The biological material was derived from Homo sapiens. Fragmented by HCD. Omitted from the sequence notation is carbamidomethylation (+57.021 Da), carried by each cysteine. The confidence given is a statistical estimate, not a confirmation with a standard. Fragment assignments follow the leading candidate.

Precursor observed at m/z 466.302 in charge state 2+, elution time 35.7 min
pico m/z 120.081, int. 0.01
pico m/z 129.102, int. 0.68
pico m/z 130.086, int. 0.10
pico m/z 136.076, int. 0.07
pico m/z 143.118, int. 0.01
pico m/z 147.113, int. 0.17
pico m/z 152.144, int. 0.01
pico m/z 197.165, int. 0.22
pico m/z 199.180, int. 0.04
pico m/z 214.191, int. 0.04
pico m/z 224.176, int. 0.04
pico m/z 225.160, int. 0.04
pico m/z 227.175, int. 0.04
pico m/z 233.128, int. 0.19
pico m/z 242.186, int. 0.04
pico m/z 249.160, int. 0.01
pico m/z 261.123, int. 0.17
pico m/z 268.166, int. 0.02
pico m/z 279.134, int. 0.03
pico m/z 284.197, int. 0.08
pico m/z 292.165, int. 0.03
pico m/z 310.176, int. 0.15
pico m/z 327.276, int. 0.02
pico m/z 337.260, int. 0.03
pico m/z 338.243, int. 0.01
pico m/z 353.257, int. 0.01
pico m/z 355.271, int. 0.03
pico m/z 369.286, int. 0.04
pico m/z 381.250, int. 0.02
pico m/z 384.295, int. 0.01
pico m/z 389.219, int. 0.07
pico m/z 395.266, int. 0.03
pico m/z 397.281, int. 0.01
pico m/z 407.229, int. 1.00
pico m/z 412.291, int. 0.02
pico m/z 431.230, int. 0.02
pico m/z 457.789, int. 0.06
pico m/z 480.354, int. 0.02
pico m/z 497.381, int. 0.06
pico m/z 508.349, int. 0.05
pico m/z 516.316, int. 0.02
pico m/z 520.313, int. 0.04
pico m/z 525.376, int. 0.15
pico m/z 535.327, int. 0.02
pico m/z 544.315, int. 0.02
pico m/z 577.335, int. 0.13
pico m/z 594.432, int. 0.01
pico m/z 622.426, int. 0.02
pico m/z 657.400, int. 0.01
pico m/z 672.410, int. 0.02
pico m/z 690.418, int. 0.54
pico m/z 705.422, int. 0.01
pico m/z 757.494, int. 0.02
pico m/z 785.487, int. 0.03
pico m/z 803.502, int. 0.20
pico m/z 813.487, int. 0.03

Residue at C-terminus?
Residue: lysine (K).

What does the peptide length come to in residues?
8 residues long.

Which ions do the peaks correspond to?
147.11 y1, 310.18 y2, 407.23 y3, 520.31 y4, 577.34 y5, 690.42 y6, 803.50 y7, 242.19 b2, 355.27 b3, 412.29 b4, 525.38 b5, 622.43 b6, 785.49 b7, 129.10 y1-H2O, 130.09 y1-NH3, 292.17 y2-H2O, 389.22 y3-H2O, 224.18 b2-H2O, 225.16 b2-NH3, 337.26 b3-H2O, 338.24 b3-NH3, 395.27 b4-NH3, 508.35 b5-NH3, 214.19 a2, 327.28 a3, 384.30 a4, 497.38 a5, 594.43 a6, 757.49 a7, 457.79 prec-NH3²⁺, 199.18 IL-CO internal, 227.18 IL internal, 233.13 PY-CO internal, 261.12 PY internal, 268.17 GIP internal, 284.20 ILG internal, 381.25 LGIP internal, 397.28 ILGI internal, 431.23 GIPY internal, 136.08 imm Y

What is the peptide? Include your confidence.
KILGIPYK
Confidence: almost certain, 99%
Runners-up: none close

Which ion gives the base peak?
That's y3 at m/z 407.229, in other words the last 3 residues (PYK), charge 1+.

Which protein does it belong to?
Serpin B13 (SERPINB13, Q9UIV8), residues 231 to 238.

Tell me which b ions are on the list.
b2, b3, b4, b5, b6 and b7.